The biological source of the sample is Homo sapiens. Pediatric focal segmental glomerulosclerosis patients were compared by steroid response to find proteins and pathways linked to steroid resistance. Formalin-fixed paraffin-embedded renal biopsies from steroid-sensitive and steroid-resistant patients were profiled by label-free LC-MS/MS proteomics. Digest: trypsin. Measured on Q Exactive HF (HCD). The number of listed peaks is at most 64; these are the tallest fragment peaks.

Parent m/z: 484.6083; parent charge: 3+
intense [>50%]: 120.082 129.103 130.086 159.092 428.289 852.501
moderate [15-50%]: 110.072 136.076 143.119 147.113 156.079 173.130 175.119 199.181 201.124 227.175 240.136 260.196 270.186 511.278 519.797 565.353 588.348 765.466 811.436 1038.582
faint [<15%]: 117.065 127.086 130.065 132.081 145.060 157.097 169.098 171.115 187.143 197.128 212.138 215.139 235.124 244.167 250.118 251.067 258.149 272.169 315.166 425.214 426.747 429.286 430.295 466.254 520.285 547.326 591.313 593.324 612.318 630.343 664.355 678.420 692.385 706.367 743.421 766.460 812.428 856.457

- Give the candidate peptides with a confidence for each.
  1. GSLGVWSSIHPALK (prob. 99%)

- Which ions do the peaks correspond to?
  110.072 Imm-H
117.065 a2
129.103 y1-H2O
130.086 y1-NH3
143.119 int. LG-CO
145.060 b2
147.113 y1
157.097 int. GV
159.092 Imm-W
169.098 int. PA
171.115 int. LG
173.130 int. SL-CO
201.124 int. SL
240.136 b3-H2O
258.149 b3
260.196 y2
315.166 b4
425.214 int. SSIH
426.747 y8^2+
428.289 y4
511.278 y9-NH3^2+
519.797 y9^2+
565.353 y5
678.420 y6
765.466 y7
852.501 y8
1038.582 y9

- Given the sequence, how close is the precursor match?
  +6.8 ppm, based on a calculated m/z of 484.6050.

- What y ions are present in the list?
  y1, y2, y4, y5, y6, y7, y8 and y9.

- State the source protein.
  Sodium-dependent neutral amino acid transporter B(0)AT1 (SLC6A19, Q695T7), residues 99 to 112.

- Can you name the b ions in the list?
  b2, b3 and b4.